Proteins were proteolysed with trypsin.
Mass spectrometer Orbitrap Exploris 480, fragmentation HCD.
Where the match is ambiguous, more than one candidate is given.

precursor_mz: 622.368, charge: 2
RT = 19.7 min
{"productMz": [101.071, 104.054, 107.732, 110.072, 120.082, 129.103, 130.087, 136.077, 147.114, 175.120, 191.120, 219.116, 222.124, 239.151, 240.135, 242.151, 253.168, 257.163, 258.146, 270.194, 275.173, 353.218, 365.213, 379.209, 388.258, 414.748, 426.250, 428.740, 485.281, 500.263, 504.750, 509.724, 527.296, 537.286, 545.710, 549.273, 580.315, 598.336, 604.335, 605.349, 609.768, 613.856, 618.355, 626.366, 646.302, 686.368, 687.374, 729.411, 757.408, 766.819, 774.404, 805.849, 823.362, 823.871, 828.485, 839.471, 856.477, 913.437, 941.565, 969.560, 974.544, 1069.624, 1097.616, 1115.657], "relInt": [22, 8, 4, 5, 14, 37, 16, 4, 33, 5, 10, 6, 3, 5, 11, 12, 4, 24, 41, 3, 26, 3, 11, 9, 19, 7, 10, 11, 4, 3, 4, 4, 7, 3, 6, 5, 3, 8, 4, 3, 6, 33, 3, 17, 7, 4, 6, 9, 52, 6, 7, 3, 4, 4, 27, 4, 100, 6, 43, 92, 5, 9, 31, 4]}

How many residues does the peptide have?
Peptide length = 10 residues.

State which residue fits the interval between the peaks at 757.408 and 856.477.
The match is valine (V): gap 99.069, residue mass 99.068.

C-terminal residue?
Lysine (K)

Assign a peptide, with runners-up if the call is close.
LRELNMVIQK (0.99)

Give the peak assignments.
Imm-Q at 101.071, Imm-M at 104.054, y1-H2O at 129.103, y1-NH3 at 130.087, y1 at 147.114, internal IQ at 242.151, b2-NH3 at 253.168, y2-H2O at 257.163, y2-NH3 at 258.146, b2 at 270.194, y2 at 275.173, b6++ at 379.209, y3 at 388.258, b7++ at 428.740, b8++ at 485.281, p-NH3++ at 613.856, b5 at 626.366, a6 at 729.411, b6 at 757.408, a7 at 828.485, b7 at 856.477, a8 at 941.565, b8 at 969.560, y8 at 974.544, a9 at 1069.624, b9 at 1097.616

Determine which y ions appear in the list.
y1, y2, y3 and y8.

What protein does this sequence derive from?
Uncharacterized protein (C3Y92_05480, A0A4V0YQL5, Solidesulfovibrio carbinolicus), residues 99 to 108.